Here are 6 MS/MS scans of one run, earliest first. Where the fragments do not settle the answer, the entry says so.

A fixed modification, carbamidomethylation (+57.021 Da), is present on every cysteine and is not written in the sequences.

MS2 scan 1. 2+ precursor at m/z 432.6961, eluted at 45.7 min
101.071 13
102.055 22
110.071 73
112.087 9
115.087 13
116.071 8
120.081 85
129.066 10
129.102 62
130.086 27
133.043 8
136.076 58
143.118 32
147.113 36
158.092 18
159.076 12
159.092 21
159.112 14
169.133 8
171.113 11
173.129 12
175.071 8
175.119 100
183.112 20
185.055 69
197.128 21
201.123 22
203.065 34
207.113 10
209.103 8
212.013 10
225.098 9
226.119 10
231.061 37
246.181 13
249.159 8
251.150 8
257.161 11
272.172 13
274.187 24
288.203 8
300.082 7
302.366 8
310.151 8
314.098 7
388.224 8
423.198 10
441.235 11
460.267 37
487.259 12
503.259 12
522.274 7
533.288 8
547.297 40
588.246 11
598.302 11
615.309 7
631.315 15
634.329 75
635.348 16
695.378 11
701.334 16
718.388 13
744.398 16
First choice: DDSSWVR
Certainty: good
Modifications: none | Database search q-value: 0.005 | Observed mass: 863.378 Da | Residues whose order the peaks leave open: none
Fragment annotation: y1 = 175.119 | y5 = 634.329 | y4 = 547.297 | b2 = 231.061 | y3 = 460.267 | a2 = 203.065 | y2 = 274.187 | immonium W = 159.092 | y1-NH3 = 158.092 | y2-NH3 = 257.161 | immonium R-NH3 = 112.087 | b3-H2O = 300.082

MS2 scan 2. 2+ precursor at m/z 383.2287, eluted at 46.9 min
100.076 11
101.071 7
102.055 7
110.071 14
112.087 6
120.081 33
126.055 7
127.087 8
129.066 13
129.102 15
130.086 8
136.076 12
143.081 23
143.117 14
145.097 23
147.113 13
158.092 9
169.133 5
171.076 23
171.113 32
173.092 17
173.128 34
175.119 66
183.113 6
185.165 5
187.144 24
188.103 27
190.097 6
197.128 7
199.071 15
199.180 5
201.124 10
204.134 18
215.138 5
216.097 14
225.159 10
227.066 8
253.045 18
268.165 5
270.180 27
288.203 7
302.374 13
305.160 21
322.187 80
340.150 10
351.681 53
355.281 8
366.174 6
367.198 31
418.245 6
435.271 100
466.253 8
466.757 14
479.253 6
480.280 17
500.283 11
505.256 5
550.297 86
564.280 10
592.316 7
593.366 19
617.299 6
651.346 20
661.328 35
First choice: ATLLYGK
Certainty: good
Modifications: none | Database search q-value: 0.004 | Observed mass: 764.443 Da | Residues whose order the peaks leave open: A1-T2
Fragment annotation: y3 = 367.198 | a2 = 145.097 | y5 = 593.366 | y2 = 204.134 | y4 = 480.280 | b2 = 173.092 | y1-H2O = 129.102 | y1 = 147.113 | immonium Y = 136.076 | y1-NH3 = 130.086 | b3-H2O = 268.165

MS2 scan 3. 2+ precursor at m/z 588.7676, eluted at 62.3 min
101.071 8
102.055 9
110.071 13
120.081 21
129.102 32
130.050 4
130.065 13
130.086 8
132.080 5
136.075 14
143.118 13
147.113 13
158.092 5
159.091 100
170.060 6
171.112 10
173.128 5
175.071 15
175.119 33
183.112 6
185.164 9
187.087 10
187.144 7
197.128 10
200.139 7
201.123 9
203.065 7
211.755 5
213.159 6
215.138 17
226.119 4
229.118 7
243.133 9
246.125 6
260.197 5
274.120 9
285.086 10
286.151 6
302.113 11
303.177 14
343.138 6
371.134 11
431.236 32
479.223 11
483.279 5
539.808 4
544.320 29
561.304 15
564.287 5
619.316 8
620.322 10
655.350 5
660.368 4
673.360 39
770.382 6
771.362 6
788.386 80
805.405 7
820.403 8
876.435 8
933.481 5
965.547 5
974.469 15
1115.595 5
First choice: DSWDEIQQR
Certainty: firm
Modifications: none | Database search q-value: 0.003 | Species: Mus musculus | Observed mass: 1175.521 Da | Residues whose order the peaks leave open: D1-S2
Fragment annotation: immonium W = 159.091 | y6 = 788.386 | y5 = 673.360 | y1 = 175.119 | y3 = 431.236 | y4 = 544.320 | internal-EI-CO = 215.138 | a2 = 175.071 | y7 = 974.469 | y2 = 303.177 | b3-H2O = 371.134 | y7-NH3 2+ = 479.223 | internal-WD = 302.113 | immonium E = 102.055 | internal-SW = 274.120 | internal-EI = 243.133 | immonium Q = 101.071 | b2 = 203.065 | y6-H2O = 770.382 | internal-SW-CO = 246.125 | y2-NH3 = 286.151 | y6-NH3 = 771.362 | y5-H2O = 655.350 | y1-NH3 = 158.092

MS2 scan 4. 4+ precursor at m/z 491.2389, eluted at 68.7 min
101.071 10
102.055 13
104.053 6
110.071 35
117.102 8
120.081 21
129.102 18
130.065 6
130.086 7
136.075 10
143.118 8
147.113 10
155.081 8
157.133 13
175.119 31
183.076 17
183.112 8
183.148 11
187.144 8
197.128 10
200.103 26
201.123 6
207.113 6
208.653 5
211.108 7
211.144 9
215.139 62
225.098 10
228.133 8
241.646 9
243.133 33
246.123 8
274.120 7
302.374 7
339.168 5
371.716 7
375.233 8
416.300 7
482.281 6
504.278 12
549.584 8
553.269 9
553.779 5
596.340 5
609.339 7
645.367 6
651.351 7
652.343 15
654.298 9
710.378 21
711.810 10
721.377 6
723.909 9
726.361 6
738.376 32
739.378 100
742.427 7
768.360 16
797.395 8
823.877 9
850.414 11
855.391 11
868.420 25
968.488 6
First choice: no reliable match
Observed mass: 1960.926 Da

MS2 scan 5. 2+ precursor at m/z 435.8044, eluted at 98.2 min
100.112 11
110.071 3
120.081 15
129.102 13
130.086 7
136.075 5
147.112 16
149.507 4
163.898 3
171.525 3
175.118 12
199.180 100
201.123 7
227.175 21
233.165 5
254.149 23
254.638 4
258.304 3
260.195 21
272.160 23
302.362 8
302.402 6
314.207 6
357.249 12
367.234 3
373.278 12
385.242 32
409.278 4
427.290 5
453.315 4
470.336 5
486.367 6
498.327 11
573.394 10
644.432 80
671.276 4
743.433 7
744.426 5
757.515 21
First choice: LLASLLIK
Certainty: good
Other contenders: LLASILLK - speculative
Mass alone cannot separate the I and L versions.
Modifications: none | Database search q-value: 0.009 | Observed mass: 869.594 Da | Residues whose order the peaks leave open: none
Fragment annotation under the best match: a2 = 199.180 | y6 = 644.432 | b4 = 385.242 | internal-LAS = 272.160 | internal-LAS-H2O = 254.149 | y7 = 757.515 | y2 = 260.195 | b2 = 227.175 | y1 = 147.112 | y1-H2O = 129.102 | y3 = 373.278 | a4 = 357.249 | b5 = 498.327 | y5 = 573.394 | y1-NH3 = 130.086 | internal-SL = 201.123 | y6-NH3 2+ = 314.207 | y4 = 486.367 | a5 = 470.336 | precursor-NH3 2+ = 427.290 | b4-H2O = 367.234

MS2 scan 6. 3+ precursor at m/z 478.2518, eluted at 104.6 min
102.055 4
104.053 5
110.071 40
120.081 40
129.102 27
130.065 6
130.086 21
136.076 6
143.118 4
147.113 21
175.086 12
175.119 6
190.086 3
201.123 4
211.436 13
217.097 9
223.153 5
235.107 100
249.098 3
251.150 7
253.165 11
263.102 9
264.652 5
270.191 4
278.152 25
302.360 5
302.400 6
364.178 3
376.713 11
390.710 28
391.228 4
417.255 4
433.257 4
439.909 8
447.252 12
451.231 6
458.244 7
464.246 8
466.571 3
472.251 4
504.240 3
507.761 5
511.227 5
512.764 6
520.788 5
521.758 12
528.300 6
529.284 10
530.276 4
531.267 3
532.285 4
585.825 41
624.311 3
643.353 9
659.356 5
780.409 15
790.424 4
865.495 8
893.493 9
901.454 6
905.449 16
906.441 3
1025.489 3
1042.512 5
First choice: DFLRPFEHIMK
Certainty: good
Modifications: none | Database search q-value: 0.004 | Observed mass: 1431.734 Da | Residues whose order the peaks leave open: P5-E7
Fragment annotation: a2 = 235.107 | y9 2+ = 585.825 | immonium F = 120.081 | immonium H = 110.071 | y1-H2O = 129.102 | y2 = 278.152 | y1 = 147.113 | y1-NH3 = 130.086 | b7 = 905.449 | b8 2+ = 521.758 | y8 2+ = 529.284 | b2 = 263.102 | y10 3+ = 439.909 | internal-HI = 251.150 | y7 2+ = 451.231 | y7 = 901.454 | y4 = 528.300 | immonium M = 104.053 | y10 2+ = 659.356 | b8 = 1042.512 | y4 2+ = 264.652 | internal-HI-CO = 223.153 | internal-PFEH = 511.227 | b4 = 532.285 | precursor-H2O 3+ = 472.251 | immonium E = 102.055 | internal-LR = 270.191 | internal-RPFE = 530.276 | internal-FLR = 417.255 | internal-PFEHI = 624.311 | b7 M+1 = 906.441 | b8-NH3 = 1025.489

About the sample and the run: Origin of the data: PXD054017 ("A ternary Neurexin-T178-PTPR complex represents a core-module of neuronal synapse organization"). The study's record names Mus musculus and Rattus norvegicus. Sample details: material: brain membrane fraction; treatment: none (input membranes); method: Q Exactive HF-X, HCD top25. Peptides were produced with trypsin as the protease. Fragmented using HCD.